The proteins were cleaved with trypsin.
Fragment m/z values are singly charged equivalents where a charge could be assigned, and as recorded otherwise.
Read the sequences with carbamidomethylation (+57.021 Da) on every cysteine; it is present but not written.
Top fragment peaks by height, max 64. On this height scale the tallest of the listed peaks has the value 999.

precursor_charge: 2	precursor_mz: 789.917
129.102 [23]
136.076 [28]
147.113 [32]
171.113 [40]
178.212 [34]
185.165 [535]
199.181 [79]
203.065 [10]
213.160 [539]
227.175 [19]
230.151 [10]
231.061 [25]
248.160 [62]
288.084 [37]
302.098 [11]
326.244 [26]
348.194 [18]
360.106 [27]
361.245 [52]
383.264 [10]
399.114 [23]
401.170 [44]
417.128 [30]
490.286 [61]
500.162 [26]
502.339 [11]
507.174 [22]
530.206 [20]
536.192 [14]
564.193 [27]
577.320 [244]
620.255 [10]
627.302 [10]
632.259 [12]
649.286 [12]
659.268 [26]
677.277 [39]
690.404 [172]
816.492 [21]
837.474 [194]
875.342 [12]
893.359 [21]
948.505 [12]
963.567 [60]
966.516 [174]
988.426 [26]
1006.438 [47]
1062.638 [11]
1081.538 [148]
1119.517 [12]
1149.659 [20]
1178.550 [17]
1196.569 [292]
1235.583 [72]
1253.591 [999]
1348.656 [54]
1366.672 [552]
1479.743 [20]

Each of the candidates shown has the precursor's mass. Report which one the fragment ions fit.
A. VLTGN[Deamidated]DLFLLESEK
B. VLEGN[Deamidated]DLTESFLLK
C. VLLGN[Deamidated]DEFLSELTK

Choice C, VLLGN[Deamidated]DEFLSELTK. Matched b and y fragment ions: 4 for A, 5 for B and 16 for C.

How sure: 0.99
Fragment matches:
mz,ion
147.113,y1
248.160,y2
361.245,y3
490.286,y4
577.320,y5
690.404,y6
837.474,y7
966.516,y8
1081.538,y9
1196.569,y10
1253.591,y11
627.302,y11^2
1366.672,y12
213.160,b2
326.244,b3
383.264,b4
129.102,y1-H2O
230.151,y2-H2O
948.505,y8-H2O
1178.550,y10-H2O
1235.583,y11-H2O
1348.656,y12-H2O
185.165,a2
171.113,LG internal
199.181,LL-CO internal
203.065,N[Deamidated]D-CO internal
227.175,LL internal
231.061,N[Deamidated]D internal
288.084,GN[Deamidated]D internal
348.194,FLS internal
360.106,N[Deamidated]DE internal
401.170,LGN[Deamidated]D internal
417.128,GN[Deamidated]DE internal
507.174,N[Deamidated]DEF internal